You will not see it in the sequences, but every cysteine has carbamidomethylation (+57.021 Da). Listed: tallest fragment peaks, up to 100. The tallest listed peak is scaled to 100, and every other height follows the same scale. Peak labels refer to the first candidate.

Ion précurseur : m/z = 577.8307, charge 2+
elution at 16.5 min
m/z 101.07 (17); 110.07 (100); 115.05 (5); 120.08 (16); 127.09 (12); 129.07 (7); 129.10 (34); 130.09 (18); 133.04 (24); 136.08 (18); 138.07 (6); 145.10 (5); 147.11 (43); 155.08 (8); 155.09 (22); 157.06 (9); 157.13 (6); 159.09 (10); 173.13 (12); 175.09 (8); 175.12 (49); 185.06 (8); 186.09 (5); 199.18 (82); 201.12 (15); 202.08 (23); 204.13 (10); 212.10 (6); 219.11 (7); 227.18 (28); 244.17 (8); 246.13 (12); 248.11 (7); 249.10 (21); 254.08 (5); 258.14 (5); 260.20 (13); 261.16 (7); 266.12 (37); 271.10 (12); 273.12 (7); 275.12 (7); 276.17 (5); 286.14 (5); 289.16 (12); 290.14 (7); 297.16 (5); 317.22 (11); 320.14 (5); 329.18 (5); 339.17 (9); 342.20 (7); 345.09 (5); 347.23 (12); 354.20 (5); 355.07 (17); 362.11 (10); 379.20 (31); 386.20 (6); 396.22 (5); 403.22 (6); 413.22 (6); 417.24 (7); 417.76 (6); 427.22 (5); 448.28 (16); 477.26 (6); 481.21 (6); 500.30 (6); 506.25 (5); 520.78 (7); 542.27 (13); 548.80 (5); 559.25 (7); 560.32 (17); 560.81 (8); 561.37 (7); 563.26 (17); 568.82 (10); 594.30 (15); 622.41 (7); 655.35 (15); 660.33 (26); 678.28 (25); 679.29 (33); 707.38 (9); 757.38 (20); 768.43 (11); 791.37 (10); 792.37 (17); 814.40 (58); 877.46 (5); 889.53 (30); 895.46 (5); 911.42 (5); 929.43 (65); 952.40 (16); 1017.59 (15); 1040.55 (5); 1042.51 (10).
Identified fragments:
101.07  imm Q
110.07  imm H
129.10  y1-H2O
130.09  y1-NH3
147.11  y1
248.11  b2-H2O
249.10  b2-NH3
260.20  y2
266.12  b2
329.18  int(SQI)
347.23  y3
354.20  b6++
448.28  y4
481.21  b4
500.30  y9-H2O++
568.82  precursor-H2O++
594.30  b5
707.38  b6
877.46  b8-H2O
889.53  y8
895.46  b8
1017.59  y9
Sequence: HQSQIITSLK (confidence 0.99)
Modified residues: none
Precursor error: +1.1 ppm
Explained intensity: 29%
Cleavages seen: 8 of 9
Measured neutral mass: 1153.647 Da
Stretches of unproven order: S3-Q4
Probably mixed in: SNCIDCLDR, charge 2, m/z 576.74; its peaks: y1 175.12, b2 202.08, b3 362.11, y4 563.26, y5 678.28, y6 791.37

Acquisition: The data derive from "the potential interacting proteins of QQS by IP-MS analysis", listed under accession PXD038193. The material is from Arabidopsis thaliana. Conditions of this sample: material: anthers; time: flower stage 12-15; genotype: QQS overexpression (35S:QQS-Flag); extract: anti-FLAG immunoprecipitation. Digestion protease: trypsin. Instrument: LTQ (fragmentation by HCD).